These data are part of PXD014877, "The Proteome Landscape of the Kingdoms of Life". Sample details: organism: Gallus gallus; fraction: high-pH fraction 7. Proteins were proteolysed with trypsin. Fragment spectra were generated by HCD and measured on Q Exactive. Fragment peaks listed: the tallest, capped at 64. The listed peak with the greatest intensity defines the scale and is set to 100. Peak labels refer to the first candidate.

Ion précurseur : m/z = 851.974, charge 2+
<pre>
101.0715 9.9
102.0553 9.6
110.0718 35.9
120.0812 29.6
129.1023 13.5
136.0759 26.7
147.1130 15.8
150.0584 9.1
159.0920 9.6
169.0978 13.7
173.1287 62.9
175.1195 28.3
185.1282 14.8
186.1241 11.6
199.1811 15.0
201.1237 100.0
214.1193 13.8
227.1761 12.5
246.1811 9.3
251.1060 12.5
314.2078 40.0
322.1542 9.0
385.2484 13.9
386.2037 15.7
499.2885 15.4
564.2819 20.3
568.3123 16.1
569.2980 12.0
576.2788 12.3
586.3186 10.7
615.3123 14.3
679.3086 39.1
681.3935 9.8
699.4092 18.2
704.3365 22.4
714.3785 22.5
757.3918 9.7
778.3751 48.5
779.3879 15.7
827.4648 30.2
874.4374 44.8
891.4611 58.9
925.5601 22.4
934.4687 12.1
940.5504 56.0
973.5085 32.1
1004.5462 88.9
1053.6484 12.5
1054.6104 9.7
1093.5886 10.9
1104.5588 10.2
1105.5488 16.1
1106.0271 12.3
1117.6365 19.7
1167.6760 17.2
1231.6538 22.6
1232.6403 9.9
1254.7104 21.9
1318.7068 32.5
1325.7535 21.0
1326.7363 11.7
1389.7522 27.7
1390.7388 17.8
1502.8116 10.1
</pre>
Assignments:
175.1195 y1 +R
322.1542 y2 +M(ox)
564.2819 y4 +EI
679.3086 y5 +D
778.3751 y6 +V
891.4611 y7 +L
1004.5462 y8 +L
1117.6365 y9 +I
1318.7068 y11 +SN
1389.7522 y12 +A
1502.8116 y13 +I
201.1237 b2 +TV
314.2078 b3 +I
385.2484 b4 +A
586.3186 b6 +SN
699.4092 b7 +I
925.5601 b9 +LL
615.3123 y5-CH4SO
714.3785 y6-CH4SO
827.4648 y7-CH4SO
874.4374 y7-NH3
940.5504 y8-CH4SO
1167.6760 y10-CH4SO
1254.7104 y11-CH4SO
568.3123 b6-H2O
569.2980 b6-NH3
681.3935 b7-H2O
173.1287 a2
185.1282 IA internal
199.1811 IL-CO internal
227.1761 IL internal
386.2037 IASN internal
102.0553 Imm-E
Peptide candidates: {"TVIASNILLVDEIM(ox)R": "99%"}
PTMs: oxidation on M14
Molecular formula: C74H131N19O24S
Calculated monoisotopic mass: 1701.9335 Da
Specificity: one end was not made by the enzyme
Residues whose order the peaks leave open: T1-V2, S5-N6, E12-I13